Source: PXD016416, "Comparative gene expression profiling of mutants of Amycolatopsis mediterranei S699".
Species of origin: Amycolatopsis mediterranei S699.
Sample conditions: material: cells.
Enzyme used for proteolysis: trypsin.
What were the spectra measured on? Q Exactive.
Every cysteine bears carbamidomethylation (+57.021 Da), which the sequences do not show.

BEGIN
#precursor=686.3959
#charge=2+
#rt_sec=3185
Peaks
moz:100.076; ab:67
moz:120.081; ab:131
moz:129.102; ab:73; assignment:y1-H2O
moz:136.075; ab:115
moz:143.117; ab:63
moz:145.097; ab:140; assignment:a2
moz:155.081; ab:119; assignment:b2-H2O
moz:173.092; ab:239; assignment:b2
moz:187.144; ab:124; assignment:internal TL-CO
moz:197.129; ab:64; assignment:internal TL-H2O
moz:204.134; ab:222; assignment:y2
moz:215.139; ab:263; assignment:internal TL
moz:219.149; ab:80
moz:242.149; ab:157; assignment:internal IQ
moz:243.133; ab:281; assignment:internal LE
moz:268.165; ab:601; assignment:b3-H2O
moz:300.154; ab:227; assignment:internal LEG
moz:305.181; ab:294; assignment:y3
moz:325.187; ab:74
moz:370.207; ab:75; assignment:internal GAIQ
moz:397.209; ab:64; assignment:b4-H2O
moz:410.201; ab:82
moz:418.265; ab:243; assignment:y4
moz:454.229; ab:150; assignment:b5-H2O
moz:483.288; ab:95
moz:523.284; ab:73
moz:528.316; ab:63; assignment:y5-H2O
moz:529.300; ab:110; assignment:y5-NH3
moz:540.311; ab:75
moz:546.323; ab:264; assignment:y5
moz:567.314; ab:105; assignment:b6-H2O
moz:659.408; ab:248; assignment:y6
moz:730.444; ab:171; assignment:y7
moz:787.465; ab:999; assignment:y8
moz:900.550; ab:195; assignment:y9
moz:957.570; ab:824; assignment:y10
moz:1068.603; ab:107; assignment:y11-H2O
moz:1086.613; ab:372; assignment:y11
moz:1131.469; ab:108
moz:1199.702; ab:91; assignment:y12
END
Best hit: ATLEGLGAIQLTGK, confident
Modified residues: none | Elemental formula: C60H106N16O20 | Calculated monoisotopic mass: 1370.7769 Da | Bonds covered: 11 of 13 | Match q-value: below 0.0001 | Protein match: Large ribosomal subunit protein bL9 (rplI, A0A9R0P9W5) | Protein's organism: Amycolatopsis mediterranei | Neutral mass: 1370.777 Da